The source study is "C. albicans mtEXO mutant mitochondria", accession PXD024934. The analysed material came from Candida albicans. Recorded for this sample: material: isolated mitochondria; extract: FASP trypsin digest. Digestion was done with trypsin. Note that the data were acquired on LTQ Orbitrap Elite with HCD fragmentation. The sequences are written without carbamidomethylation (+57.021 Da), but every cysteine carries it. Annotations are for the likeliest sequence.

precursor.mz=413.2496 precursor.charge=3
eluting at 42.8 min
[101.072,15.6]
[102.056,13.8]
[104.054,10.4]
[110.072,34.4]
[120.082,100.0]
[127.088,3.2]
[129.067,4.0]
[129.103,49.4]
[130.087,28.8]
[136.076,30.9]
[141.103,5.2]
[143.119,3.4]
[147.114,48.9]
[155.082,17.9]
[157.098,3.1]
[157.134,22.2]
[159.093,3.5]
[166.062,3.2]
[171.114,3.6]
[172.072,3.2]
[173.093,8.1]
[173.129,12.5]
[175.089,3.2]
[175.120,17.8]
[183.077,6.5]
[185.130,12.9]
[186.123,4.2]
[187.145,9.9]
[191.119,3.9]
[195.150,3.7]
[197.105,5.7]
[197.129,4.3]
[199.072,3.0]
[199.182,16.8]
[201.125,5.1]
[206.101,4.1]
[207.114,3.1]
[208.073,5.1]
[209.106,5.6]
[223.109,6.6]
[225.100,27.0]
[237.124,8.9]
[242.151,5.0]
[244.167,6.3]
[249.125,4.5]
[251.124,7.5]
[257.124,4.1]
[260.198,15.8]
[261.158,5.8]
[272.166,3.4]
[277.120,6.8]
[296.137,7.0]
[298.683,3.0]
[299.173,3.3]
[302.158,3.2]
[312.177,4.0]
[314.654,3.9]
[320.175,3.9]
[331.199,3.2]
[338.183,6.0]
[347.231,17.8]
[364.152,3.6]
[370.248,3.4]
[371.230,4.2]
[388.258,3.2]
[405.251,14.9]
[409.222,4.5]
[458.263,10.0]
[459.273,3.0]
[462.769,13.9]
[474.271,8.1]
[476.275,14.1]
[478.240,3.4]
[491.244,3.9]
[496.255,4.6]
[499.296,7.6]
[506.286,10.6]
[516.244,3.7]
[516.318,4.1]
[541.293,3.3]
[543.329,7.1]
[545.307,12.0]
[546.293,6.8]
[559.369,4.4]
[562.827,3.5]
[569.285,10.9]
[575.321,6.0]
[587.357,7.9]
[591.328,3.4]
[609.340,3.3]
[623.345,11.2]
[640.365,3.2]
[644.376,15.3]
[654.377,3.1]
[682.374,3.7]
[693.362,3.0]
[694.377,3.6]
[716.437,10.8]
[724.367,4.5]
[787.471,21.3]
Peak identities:
y1 147.114
y2 260.198
y3 388.258
y4 516.318
y6 716.437
y7 787.471
y8++ 462.769
y9++ 506.286
y10++ 562.827
b6 609.340
y1-H2O 129.103
y1-NH3 130.087
y3-H2O 370.248
y3-NH3 371.230
y4-NH3 499.296
b6-H2O 591.328
a2 199.182
internal-SHA 296.137
internal-ISH-H2O 320.175
internal-ISH 338.183
internal-ISHA 409.222
imm. Q 101.072
imm. H 110.072
Proposed sequence: IISHASIQQLK - 99%
Elemental formula: C55H96N16O16
Theoretical neutral mass: 1236.7190 Da
Intensity explained: 33%
Protein: ABC transporter CDR4 (CDR4, O74676)
Residues: 42-52
Species: Candida albicans
Precursor neutral mass: 1236.727 Da
Order taken from the database: none